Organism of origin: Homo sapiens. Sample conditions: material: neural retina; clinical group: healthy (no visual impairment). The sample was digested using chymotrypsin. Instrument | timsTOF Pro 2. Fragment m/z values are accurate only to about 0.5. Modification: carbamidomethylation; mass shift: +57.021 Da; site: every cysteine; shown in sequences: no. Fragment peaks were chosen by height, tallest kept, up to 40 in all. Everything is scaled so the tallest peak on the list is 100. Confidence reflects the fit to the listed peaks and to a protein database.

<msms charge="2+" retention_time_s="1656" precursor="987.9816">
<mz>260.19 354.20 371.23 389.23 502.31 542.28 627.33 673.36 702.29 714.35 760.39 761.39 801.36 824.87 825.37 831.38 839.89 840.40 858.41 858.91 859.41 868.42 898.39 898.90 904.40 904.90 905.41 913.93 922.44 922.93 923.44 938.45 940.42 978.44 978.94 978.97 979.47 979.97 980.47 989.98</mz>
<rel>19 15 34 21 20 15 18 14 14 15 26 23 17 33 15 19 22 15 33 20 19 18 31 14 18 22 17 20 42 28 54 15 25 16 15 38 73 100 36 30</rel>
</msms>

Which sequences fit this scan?
QIEETIDRETSGNLEQL (0.99)

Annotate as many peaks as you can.
prec-H2O(2+) 979.47; b16(2+) 922.44; b3 371.23; b15(2+) or y15-H2O(2+) 858.41; y7 760.39; y3 389.23; y4 502.31; y2 260.19; a7 801.36; b3-NH3 354.20; b6 714.35; y6 673.36

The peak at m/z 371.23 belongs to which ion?
What appears at m/z 371.23 is b3, namely the first 3 residues (QIE), charge 1+.